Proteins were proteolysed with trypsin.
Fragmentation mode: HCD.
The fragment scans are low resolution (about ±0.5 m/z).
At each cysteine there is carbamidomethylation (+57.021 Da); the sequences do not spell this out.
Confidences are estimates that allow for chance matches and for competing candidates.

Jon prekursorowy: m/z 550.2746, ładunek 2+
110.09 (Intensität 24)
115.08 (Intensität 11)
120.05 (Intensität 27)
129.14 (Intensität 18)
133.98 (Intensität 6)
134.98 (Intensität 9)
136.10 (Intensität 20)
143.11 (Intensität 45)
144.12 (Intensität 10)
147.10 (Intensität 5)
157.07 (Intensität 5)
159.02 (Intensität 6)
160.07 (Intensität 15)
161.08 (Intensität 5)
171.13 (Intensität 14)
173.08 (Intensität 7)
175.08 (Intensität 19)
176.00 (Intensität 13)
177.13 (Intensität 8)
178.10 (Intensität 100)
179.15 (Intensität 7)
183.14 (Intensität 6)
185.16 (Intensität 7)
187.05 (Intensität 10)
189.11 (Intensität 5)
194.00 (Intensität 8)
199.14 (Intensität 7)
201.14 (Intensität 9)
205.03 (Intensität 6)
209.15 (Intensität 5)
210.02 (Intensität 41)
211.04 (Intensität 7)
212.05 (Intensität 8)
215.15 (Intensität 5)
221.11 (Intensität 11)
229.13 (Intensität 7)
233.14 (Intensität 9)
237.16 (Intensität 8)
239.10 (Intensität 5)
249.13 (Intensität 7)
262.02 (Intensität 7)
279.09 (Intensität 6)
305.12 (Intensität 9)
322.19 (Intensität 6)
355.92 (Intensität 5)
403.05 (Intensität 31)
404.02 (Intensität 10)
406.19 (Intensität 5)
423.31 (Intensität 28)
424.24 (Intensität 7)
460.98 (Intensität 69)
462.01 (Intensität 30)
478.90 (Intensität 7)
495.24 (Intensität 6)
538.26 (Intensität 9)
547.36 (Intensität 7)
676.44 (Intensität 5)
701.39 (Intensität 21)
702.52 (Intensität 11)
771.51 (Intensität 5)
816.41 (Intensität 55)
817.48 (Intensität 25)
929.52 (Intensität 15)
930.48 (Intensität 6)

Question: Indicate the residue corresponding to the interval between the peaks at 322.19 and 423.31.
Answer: Observed difference: 101.12. Matching residue: threonine (T). Residue mass: 101.05.

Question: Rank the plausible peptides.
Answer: GLIDYDTFR (confidence 99%)

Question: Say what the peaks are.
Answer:
120.05  immonium F
136.10  immonium Y
143.11  a2
157.07  y1-18
171.13  b2
175.08  y1
305.12  y2-17
322.19  y2
406.19  y3-17
423.31  y3
424.24  y3 iso1
538.26  y4
701.39  y5
702.52  y5 iso1
816.41  y6
817.48  y6 iso1
929.52  y7
930.48  y7 iso1

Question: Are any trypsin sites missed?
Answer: Missed sites: 0.

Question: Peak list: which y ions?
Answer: y1, y2, y3, y4, y5, y6 and y7.

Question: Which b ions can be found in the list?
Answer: b2.